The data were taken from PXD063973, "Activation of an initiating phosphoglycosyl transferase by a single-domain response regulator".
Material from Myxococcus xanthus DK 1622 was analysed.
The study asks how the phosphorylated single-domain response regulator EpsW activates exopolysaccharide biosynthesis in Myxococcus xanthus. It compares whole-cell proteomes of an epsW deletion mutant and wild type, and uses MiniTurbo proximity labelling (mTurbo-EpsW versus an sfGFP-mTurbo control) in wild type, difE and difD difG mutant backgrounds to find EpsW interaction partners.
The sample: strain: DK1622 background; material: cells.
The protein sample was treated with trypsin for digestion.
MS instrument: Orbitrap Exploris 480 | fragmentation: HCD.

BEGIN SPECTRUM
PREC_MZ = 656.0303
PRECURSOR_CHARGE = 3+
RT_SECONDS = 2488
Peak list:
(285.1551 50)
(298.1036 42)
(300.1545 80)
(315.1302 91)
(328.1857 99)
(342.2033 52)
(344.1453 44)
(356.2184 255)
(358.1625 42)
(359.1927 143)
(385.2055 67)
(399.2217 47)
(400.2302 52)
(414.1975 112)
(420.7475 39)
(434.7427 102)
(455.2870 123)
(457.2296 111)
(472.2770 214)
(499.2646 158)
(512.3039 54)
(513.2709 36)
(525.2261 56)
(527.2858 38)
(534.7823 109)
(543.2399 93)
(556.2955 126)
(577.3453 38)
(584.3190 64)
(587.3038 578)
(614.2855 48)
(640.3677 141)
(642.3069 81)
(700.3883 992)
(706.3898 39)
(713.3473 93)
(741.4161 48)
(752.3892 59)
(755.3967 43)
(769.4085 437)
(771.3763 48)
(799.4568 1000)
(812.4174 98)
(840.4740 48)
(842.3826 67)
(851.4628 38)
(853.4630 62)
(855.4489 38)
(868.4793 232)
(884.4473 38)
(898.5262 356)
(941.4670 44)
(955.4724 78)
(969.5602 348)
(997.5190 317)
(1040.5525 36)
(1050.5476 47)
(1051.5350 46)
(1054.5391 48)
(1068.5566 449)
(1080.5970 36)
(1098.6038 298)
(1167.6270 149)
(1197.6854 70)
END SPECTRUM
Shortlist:
1. ILEVGQEVEAVVLDIDPK (0.99)
Modified residues: none
Formula: C88H148N20O30
Explained intensity: 78%
Protein match: Small ribosomal subunit protein bS1 (rpsA, Q1D5U8)
Residues: 337-354
Taxon: Myxococcus xanthus
Precursor neutral mass: 1965.069 Da
Stretches of unproven order: I1-E3, D16-K18
Fragment assignments: 799.4568 = y(7), 700.3883 = y(6), 587.3038 = y(5), 1068.5566 = b(10), 769.4085 = b(7), 898.5262 = y(8), 969.5602 = y(9), 997.5190 = b(9), 1098.6038 = y(10), 356.2184 = b(3), 868.4793 = b(8), 472.2770 = y(4), 1167.6270 = b(11), 359.1927 = y(3), 640.3677 = b(6), 455.2870 = b(4), 414.1975 = int. EVGQ, 457.2296 = int. LDID, 328.1857 = int. VLD, 315.1302 = int. GQE, 300.1545 = int. VEA, 752.3892 = b(7)-NH3, 512.3039 = b(5), 342.2033 = int. LEV, 400.2302 = y(7) 2+, 285.1551 = int. VGQ, 741.4161 = a(7), 1050.5476 = b(10)-H2O, 399.2217 = int. LEVG, 1051.5350 = b(10)-NH3, 344.1453 = int. DID, 358.1625 = int. EVE, 1080.5970 = y(10)-H2O